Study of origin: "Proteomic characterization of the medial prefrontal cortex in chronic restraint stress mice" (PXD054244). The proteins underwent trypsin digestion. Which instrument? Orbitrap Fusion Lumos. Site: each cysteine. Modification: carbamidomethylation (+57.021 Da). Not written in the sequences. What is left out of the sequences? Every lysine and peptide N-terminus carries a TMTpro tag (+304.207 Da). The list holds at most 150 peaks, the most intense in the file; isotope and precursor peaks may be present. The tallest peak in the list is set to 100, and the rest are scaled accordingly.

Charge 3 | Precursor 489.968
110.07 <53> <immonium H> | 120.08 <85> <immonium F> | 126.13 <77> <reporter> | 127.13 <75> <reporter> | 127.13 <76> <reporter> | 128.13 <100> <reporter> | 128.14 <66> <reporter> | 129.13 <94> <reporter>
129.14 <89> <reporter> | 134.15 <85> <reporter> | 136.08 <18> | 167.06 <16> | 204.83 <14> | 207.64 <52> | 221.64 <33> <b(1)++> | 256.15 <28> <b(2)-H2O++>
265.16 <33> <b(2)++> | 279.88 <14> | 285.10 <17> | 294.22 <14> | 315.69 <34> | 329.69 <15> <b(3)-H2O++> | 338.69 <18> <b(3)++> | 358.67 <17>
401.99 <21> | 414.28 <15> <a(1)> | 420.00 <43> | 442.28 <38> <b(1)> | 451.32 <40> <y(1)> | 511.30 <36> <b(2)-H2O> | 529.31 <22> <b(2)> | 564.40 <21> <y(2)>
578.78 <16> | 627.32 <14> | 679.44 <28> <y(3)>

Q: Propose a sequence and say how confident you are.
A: HSFIDLK - probable; alternatively HSFLDLK - unlikely
Leucine and isoleucine cannot be told apart here.

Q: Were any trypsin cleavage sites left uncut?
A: Missed sites: 0.

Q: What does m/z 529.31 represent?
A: That peak, m/z 529.31, is b(2): the first 2 residues (HS), charge 1+.

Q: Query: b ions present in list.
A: b1, b2 and b3.